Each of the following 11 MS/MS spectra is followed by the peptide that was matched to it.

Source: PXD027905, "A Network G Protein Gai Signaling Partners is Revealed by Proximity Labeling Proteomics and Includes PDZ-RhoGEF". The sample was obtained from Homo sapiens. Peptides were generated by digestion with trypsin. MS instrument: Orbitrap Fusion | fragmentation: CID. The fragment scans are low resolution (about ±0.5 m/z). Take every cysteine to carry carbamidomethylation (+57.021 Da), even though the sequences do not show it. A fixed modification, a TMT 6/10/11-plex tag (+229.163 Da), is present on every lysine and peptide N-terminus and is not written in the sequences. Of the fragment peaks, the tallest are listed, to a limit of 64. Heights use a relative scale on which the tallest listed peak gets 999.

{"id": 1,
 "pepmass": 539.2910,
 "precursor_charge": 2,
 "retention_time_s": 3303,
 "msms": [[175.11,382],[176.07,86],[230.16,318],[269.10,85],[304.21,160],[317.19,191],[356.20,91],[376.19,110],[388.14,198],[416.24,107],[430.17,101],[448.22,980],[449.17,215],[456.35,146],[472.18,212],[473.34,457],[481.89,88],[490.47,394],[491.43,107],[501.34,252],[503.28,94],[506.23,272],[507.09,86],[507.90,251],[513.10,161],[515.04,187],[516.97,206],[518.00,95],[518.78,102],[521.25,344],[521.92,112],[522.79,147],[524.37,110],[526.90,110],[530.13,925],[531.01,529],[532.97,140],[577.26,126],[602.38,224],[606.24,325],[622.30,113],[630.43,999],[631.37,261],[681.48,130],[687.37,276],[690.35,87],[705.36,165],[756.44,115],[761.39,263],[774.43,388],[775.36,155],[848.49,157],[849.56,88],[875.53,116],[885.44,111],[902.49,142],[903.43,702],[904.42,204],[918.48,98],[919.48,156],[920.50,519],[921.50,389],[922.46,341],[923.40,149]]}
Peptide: SALEGSER (99%)
Calculated monoisotopic mass: 1076.5665 Da
Explained intensity: 51%
Bonds covered: 7 of 7
Protein: Putative uncharacterized protein MYH16 (MYH16, Q9H6N6)
Protein positions: 853-860
Peak identities:
630.43  b4
448.22  y4
530.13  p-H2O++
903.43  b7
473.34  a3
774.43  b6
175.11  y1
687.37  b5
761.39  y7
631.37  b4 isotope
501.34  b3
602.38  a4
449.17  y4 isotope
904.42  b7 isotope
388.14  b2
317.19  b1
304.21  y2
775.36  b6 isotope
577.26  y5
756.44  b6-H2O
885.44  b7-H2O
430.17  y4-H2O
690.35  y6

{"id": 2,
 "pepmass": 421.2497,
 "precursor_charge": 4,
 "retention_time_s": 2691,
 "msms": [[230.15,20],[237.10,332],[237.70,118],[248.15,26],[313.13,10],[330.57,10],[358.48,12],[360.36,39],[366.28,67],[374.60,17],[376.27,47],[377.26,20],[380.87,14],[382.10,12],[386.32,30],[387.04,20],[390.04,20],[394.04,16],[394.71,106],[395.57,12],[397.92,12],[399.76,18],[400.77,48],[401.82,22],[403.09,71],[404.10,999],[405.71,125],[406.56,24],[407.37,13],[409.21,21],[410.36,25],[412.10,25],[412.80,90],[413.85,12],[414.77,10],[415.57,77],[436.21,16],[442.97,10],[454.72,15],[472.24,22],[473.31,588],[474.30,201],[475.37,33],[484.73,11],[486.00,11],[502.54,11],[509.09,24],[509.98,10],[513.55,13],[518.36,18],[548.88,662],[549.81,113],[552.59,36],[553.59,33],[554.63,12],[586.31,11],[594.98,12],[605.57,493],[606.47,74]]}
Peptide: RSHSSPSQIPK (85%); other (15%)
Calculated monoisotopic mass: 1680.9677 Da
Explained intensity: 63%
Bonds covered: 3 of 10
Protein: Inactive tyrosine-protein kinase PEAK1 (PEAK1, Q9H792)
Protein positions: 1032-1042
Peak identities:
404.10  y9+++ or b9+++
548.88  b8++
473.31  y2 or b2
605.57  y9++ or b9++
237.10  b2++ or y2++
376.27  y1
386.32  b1

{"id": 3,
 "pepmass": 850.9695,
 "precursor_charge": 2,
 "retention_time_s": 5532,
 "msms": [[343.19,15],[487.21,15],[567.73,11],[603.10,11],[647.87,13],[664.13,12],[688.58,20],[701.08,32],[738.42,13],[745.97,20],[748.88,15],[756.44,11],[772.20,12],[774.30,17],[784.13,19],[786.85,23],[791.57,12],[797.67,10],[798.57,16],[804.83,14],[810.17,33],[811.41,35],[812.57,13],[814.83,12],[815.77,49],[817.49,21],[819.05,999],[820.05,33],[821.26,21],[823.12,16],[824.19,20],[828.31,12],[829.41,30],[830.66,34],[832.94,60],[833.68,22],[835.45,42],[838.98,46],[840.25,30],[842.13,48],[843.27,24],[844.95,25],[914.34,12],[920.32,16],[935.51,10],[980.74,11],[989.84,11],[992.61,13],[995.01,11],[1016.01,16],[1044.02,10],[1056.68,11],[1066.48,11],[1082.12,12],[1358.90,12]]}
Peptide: LSQSGHM(+15.99)LLNLSR (90%)
Calculated monoisotopic mass: 1699.9242 Da
Explained intensity: 4%
Bonds covered: 0 of 12
Peak identities:
842.13  p-H2O++
811.41  a6

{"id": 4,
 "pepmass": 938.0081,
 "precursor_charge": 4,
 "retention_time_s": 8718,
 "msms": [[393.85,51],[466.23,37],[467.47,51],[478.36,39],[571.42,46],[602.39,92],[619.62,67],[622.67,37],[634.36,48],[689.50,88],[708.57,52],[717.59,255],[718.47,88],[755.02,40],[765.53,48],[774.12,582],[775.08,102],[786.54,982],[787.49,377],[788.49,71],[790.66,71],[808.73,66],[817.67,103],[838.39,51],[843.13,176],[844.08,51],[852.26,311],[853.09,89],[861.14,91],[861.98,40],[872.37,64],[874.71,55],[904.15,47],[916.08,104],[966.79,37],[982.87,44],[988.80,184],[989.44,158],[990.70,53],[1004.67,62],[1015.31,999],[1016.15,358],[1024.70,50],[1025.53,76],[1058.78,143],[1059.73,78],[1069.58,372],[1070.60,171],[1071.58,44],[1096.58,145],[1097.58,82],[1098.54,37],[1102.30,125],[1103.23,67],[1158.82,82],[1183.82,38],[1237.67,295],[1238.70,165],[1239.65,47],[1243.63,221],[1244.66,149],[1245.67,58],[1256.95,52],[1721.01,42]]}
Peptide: ILDPNTGEPAPVLSSPPPADVSTFLAFPSPEK (90%)
Calculated monoisotopic mass: 3748.0017 Da
Explained intensity: 62%
Bonds covered: 14 of 31
Protein: Ran GTPase-activating protein 1 (RANGAP1, P46060)
Protein positions: 414-445
Peak identities:
1015.31  y17++
786.54  y5
774.12  b13++
787.49  y5 isotope
1069.58  b8
1237.67  b10
717.59  b12++
1243.63  b23++
1070.60  b8 isotope
1238.70  b10 isotope
1058.78  y18++
1102.30  y19++
817.67  b14++
602.39  y3
861.14  b15++
689.50  y4
1158.82  y20++
1004.67  y7
1256.95  y22++
467.47  y6++
393.85  y5++
765.53  b5-NH3
571.42  b3
1183.82  b22-H2O++
966.79  y16++

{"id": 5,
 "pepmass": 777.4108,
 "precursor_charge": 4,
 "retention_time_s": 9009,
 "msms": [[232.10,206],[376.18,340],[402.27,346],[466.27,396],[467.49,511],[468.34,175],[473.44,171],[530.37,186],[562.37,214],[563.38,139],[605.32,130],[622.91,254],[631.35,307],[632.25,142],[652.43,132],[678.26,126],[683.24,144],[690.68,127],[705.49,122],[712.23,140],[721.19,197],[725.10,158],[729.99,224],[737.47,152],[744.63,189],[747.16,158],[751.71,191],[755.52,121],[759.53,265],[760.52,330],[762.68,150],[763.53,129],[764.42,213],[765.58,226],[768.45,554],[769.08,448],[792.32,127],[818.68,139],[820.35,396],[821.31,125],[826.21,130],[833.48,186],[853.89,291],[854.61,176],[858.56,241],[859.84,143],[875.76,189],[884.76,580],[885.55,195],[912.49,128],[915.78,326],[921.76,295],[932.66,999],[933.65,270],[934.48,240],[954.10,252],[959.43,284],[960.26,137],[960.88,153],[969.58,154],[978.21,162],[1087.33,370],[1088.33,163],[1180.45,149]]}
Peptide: EFVGGNTPNVLTLVDNWYQVTQGIGR (90%)
Calculated monoisotopic mass: 3105.6086 Da
Explained intensity: 23%
Bonds covered: 10 of 25
Protein: Apolipoprotein L2 (APOL2, Q9BQE5)
Protein positions: 197-222
Peak identities:
884.76  b15-H2O++
768.45  y13++
1087.33  y19++
402.27  y4
631.35  y6
858.56  y8
232.10  y2
875.76  y15++
833.48  b6
530.37  y5
632.25  y6 isotope
605.32  b3

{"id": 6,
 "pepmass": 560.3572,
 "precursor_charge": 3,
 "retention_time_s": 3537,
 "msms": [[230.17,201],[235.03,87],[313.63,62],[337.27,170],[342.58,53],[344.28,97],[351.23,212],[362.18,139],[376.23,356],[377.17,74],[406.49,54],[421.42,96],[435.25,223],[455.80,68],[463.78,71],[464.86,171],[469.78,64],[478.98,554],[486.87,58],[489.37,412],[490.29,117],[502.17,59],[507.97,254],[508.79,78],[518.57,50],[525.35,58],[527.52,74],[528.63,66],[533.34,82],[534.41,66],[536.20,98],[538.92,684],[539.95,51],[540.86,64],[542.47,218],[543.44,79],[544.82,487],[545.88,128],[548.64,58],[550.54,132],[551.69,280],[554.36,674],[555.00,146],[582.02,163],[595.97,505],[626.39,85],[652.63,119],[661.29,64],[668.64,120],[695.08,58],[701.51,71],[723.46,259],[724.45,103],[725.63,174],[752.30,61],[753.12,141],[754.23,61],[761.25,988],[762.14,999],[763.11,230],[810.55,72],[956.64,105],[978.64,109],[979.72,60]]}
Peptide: NKPASPHIK (99%)
Calculated monoisotopic mass: 1678.0499 Da
Explained intensity: 39%
Bonds covered: 7 of 8
Protein: ATP-binding cassette sub-family C member 5 (ABCC5, O15440)
Protein positions: 481-489
Peak identities:
554.36  p-H2O+++
478.98  b5++
595.97  b7++
489.37  y2
376.23  y1
723.46  y4
435.25  b4++
351.23  b2++
362.18  y4++
668.64  y8++
652.63  b8++
490.29  y2 isotope
978.64  y7
956.64  b5
724.45  y4 isotope
344.28  b1
626.39  y3
527.52  b6++
377.17  y1 isotope
810.55  y5
701.51  b2
979.72  y7 isotope

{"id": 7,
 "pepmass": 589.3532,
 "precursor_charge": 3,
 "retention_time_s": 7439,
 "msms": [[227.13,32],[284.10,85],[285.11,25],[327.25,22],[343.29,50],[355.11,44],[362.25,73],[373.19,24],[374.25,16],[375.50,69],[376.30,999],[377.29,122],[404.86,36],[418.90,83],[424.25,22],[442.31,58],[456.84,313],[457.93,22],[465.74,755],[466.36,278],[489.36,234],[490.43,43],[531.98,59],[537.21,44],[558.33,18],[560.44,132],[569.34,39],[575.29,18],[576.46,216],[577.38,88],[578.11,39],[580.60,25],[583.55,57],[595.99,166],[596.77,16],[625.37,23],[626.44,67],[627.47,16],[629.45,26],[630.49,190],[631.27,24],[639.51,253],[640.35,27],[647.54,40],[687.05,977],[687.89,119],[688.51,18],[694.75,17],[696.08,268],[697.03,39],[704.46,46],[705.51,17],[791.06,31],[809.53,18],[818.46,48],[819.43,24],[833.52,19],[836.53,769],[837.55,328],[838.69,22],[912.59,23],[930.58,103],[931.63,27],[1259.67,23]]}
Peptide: LPEGPLPEGASLK (99%)
Calculated monoisotopic mass: 1765.0391 Da
Explained intensity: 82%
Bonds covered: 10 of 12
Protein: Protein AHNAK2 (AHNAK2, Q8IVF2)
Protein positions: 743-755
Peak identities:
376.30  y1
687.05  b12-H2O++
836.53  b6
465.74  y7++
837.55  b6 isotope
456.84  y7-H2O++
696.08  b12++
639.51  b11++
489.36  y2
576.46  y3
630.49  b11-H2O++ or y4-NH3
595.99  b10++
560.44  b9++
377.29  y1 isotope
930.58  y7
577.38  y3 isotope
418.90  b6++
626.44  b4
531.98  b8++
343.29  b1
704.46  y5
490.43  y2 isotope
647.54  y4
569.34  b3
931.63  y7 isotope
629.45  y4-H2O
912.59  y7-H2O
1259.67  b11-H2O
833.52  y6
627.47  b4 isotope

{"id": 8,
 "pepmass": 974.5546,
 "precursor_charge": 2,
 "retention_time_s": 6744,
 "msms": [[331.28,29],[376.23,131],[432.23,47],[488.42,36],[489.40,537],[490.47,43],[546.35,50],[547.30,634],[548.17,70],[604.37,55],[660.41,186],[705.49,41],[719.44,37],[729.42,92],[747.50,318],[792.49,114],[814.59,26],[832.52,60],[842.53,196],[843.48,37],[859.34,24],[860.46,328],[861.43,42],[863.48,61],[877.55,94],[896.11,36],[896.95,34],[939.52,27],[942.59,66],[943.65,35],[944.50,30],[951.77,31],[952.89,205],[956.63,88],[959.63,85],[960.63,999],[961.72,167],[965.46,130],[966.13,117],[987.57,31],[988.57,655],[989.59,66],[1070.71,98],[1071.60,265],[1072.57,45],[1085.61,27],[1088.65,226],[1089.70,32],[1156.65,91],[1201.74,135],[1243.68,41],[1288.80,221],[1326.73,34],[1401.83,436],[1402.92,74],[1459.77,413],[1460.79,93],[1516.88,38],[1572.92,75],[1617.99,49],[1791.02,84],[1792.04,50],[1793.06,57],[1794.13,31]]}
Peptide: TTDLSIQPASTDLK (99%)
Calculated monoisotopic mass: 1947.0930 Da
Explained intensity: 86%
Bonds covered: 13 of 13
Protein: Protein AHNAK2 (AHNAK2, Q8IVF2)
Protein positions: 1043-1056
Peak identities:
960.63  y7
988.57  b7
547.30  b3
489.40  y2
1401.83  y11
1459.77  b12
860.46  b6
747.50  b5
1071.60  y8-NH3
1088.65  y8
1288.80  y10
842.53  b6-H2O
660.41  b4
961.72  y7 isotope
1201.74  y9
376.23  y1
965.46  p-H2O++
792.49  y5
1070.71  y8-H2O
1460.79  b12 isotope
729.42  b5-H2O
1156.65  b9
1572.92  b13
1402.92  y11 isotope
548.17  b3 isotope
942.59  y7-H2O
989.59  b7 isotope
863.48  y6
832.52  a6
604.37  y3
1617.99  y13
432.23  b2
1072.57  y8-NH3 isotope
490.47  y2 isotope
861.43  b6 isotope
705.49  y4
1243.68  b10
1516.88  y12
719.44  a5
1326.73  b11-H2O
1089.70  y8 isotope
331.28  b1
1085.61  b8

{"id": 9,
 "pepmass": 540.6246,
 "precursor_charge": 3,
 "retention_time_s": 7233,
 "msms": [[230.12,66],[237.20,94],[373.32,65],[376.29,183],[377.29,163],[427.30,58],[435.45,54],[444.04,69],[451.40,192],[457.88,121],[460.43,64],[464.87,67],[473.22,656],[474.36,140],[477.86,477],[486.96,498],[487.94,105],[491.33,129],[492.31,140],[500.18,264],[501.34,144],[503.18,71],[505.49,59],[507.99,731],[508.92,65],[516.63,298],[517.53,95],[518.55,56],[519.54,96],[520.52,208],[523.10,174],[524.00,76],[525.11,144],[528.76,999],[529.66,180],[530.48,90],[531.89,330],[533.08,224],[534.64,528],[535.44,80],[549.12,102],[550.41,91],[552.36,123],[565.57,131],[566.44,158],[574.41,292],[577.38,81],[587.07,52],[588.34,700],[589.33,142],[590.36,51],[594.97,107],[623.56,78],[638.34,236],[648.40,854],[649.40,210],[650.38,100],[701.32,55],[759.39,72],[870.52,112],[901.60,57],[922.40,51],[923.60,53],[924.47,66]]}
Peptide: FSIAPSSLDPSNR (99%)
Calculated monoisotopic mass: 1618.8518 Da
Explained intensity: 46%
Bonds covered: 6 of 12
Protein: Serine/threonine-protein kinase PLK1 (PLK1, P53350)
Protein positions: 325-337
Peak identities:
648.40  b4
507.99  b8-H2O++
588.34  y5
473.22  y4
534.64  p-H2O+++
486.96  y9++
574.41  b9++
649.40  b4 isotope
451.40  b7-H2O++
376.29  y3
589.33  y5 isotope
474.36  y4 isotope
565.57  b9-H2O++
237.20  y4++
577.38  b3
460.43  b7++
901.60  b7-H2O
701.32  y6

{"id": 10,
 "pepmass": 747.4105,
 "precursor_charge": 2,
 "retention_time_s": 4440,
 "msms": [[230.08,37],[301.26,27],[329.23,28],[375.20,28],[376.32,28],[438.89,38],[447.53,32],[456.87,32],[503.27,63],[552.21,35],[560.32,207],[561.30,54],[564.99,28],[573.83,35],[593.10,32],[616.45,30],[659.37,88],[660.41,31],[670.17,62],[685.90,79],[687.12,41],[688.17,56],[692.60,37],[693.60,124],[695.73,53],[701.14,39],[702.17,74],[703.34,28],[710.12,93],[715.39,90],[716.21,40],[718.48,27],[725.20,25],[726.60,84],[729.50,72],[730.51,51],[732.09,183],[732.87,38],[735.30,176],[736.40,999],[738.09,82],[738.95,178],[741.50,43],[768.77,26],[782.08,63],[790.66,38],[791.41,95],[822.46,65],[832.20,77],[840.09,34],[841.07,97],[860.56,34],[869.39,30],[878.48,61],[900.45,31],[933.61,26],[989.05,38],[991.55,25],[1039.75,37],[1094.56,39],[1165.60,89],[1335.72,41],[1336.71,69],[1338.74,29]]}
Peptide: VSSLCNNNK (90%)
Calculated monoisotopic mass: 1492.8074 Da
Explained intensity: 9%
Bonds covered: 4 of 8
Protein: ATPase family AAA domain-containing protein 5 (ATAD5, Q96QE3)
Protein positions: 552-560
Peak identities:
1165.60  y8
738.09  p-H2O++
503.27  b3
878.48  y5
616.45  b4
329.23  b1
301.26  a1
718.48  y4
991.55  y6

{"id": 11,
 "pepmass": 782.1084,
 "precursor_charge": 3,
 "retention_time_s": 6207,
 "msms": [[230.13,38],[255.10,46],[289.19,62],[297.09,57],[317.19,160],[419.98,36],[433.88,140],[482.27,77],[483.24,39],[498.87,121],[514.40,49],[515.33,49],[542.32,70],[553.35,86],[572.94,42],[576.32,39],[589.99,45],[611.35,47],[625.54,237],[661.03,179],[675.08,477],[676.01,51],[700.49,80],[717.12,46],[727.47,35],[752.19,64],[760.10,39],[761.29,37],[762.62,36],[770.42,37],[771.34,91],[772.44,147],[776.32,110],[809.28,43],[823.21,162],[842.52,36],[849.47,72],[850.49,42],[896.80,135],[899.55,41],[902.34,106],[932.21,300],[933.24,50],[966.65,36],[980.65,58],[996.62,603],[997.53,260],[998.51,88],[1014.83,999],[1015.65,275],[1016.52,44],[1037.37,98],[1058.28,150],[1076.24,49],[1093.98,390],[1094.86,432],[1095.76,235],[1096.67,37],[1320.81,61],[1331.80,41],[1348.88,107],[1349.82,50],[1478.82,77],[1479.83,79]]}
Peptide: SPQPARPGSAAVPGAAFAPIPR (99%)
Calculated monoisotopic mass: 2343.3014 Da
Explained intensity: 64%
Bonds covered: 14 of 21
Protein: Isoform 2 of Synaptopodin (SYNPO, Q8N3V7-2)
Protein positions: 804-825
Peak identities:
1014.83  y21++
996.62  y10
675.08  b12++
932.21  b18++
997.53  y10 isotope
625.54  b11++
823.21  b16++
317.19  b1
433.88  b6++
896.80  b17++
498.87  y10++
776.32  p-H2O+++
1348.88  b12
902.34  y19++
1037.37  b20++
771.34  y7
553.35  y5
700.49  y6
1479.83  y16 isotope
1478.82  y16
849.47  b6-NH3
542.32  b3
752.19  b14++
289.19  a1
980.65  b19++
1349.82  b12 isotope
514.40  a3
255.10  y2-NH3
589.99  b10++
850.49  b6-NH3 isotope
1331.80  b12-NH3
899.55  y9
842.52  y8